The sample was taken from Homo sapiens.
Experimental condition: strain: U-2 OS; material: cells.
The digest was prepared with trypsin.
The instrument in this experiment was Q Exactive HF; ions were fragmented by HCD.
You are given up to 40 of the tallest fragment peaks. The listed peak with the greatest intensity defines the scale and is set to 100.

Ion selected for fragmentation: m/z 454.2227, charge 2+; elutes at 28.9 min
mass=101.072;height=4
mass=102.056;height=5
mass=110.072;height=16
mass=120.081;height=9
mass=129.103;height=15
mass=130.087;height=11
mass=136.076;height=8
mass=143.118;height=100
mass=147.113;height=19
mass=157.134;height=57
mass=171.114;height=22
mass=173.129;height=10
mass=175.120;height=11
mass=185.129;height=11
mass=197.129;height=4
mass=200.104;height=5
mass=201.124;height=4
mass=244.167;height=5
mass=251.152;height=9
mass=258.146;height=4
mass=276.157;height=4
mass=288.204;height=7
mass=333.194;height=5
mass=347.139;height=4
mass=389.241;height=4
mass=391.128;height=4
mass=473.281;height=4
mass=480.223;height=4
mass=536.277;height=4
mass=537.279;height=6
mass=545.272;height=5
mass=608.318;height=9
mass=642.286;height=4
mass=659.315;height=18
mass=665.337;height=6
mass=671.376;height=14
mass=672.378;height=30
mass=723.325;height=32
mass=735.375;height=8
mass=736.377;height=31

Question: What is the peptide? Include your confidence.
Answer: ALNEM[Oxidation]WK (secure, 99%)

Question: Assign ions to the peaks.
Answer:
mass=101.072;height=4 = unassigned
mass=102.056;height=5 = Imm-E
mass=110.072;height=16 = unassigned
mass=120.081;height=9 = unassigned
mass=129.103;height=15 = y1-H2O
mass=130.087;height=11 = y1-NH3
mass=136.076;height=8 = unassigned
mass=143.118;height=100 = unassigned
mass=147.113;height=19 = y1
mass=157.134;height=57 = a2
mass=171.114;height=22 = unassigned
mass=173.129;height=10 = unassigned
mass=175.120;height=11 = unassigned
mass=185.129;height=11 = b2
mass=197.129;height=4 = unassigned
mass=200.104;height=5 = unassigned
mass=201.124;height=4 = unassigned
mass=244.167;height=5 = unassigned
mass=251.152;height=9 = unassigned
mass=258.146;height=4 = unassigned
mass=276.157;height=4 = unassigned
mass=288.204;height=7 = unassigned
mass=333.194;height=5 = y2
mass=347.139;height=4 = unassigned
mass=389.241;height=4 = unassigned
mass=391.128;height=4 = int(NEM[Oxidation])
mass=473.281;height=4 = unassigned
mass=480.223;height=4 = unassigned
mass=536.277;height=4 = unassigned
mass=537.279;height=6 = unassigned
mass=545.272;height=5 = y4-CH4SO
mass=608.318;height=9 = unassigned
mass=642.286;height=4 = unassigned
mass=659.315;height=18 = y5-CH4SO
mass=665.337;height=6 = unassigned
mass=671.376;height=14 = unassigned
mass=672.378;height=30 = unassigned
mass=723.325;height=32 = unassigned
mass=735.375;height=8 = unassigned
mass=736.377;height=31 = unassigned

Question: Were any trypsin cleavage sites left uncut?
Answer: Zero.